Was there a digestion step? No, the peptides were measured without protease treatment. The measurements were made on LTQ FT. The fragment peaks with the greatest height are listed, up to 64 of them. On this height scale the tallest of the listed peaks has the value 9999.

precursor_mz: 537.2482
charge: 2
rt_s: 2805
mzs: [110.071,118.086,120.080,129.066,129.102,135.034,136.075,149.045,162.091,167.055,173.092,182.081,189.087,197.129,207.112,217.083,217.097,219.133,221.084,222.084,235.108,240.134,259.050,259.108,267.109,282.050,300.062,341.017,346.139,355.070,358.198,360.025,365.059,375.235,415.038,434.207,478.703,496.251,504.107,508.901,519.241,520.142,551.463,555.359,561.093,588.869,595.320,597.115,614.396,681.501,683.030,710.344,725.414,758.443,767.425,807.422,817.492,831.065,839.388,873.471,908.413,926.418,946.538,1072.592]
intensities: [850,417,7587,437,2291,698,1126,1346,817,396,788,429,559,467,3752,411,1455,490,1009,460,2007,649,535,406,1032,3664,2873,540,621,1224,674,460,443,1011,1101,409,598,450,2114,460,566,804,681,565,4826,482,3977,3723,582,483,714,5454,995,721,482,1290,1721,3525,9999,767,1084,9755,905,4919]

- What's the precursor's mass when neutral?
  A neutral mass of 1072.482 Da follows from (m/z − 1.00728) × 2.

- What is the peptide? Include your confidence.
  FSEDGYRTV
Certainty: 0.99

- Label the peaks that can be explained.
  y1 118.086, imm F 120.080, imm Y 136.075, int SE-CO 189.087, a2 207.112, int SE 217.083, b2-H2O 217.097, y2 219.133, b2 235.108, b3-H2O 346.139, y3 375.235, b8++ 478.703, y5 595.320, y6 710.344, y7 839.388, y8-H2O 908.413, y8 926.418

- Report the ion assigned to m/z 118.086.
  At m/z 118.086 the ion is y1, which denotes the last residue (V), charge 1+.

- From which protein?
  Frizzled-2 (FZD2, Q14332), residues 310 to 318.

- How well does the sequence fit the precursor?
  Since the calculated m/z is 537.2485, the error works out to -0.6 ppm.

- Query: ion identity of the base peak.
  At m/z 839.388: y7, corresponding to the last 7 residues (EDGYRTV), charge 1+.